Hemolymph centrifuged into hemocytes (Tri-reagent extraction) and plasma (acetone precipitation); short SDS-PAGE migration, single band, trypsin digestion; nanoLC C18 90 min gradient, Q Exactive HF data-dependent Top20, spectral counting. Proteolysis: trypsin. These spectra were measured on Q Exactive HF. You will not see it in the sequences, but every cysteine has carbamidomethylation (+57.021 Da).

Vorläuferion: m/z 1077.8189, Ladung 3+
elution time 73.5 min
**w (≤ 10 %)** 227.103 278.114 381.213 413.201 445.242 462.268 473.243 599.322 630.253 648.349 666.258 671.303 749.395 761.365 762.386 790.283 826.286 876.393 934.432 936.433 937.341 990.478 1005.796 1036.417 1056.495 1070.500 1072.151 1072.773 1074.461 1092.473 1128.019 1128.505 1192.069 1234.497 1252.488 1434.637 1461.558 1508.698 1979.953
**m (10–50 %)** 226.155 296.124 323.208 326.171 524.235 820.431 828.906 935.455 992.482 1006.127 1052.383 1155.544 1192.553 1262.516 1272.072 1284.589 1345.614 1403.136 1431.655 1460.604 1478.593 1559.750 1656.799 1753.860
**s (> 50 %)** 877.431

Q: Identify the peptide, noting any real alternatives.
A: ESPIDFCKDCPEPPKFEYGDATWSSLR, probability 99%

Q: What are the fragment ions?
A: PK internal (226.155); PE internal (227.103); b3-H2O (296.124); PPK internal (323.208); PID internal (326.171); SPID internal (413.201); y4-NH3 (445.242); y4 (462.268); PIDF internal (473.243); b5-H2O (524.235); PPKFE internal (599.322); y5 (648.349); b6-H2O (671.303); y6 (749.395); PIDFCK internal (761.365); PPKFEY internal (762.386); y7 (820.431); y14++ (828.906); y15++ (877.431); y8 (935.455); y17++ (990.478); y9 (992.482); y25+++ (1005.796); y25+++ isotope (1006.127); y18++ (1070.500); prec-NH3+++ (1072.151); b9-H2O (1074.461); b9 (1092.473); y19++ (1128.019); y10 (1155.544); b10-H2O (1234.497); b10 (1252.488); y21++ (1272.072); y11 (1284.589); y22++ (1345.614); y12 (1431.655); b12-NH3 (1461.558); b12 (1478.593); y13 (1559.750); y14 (1656.799); y15 (1753.860); y17 (1979.953)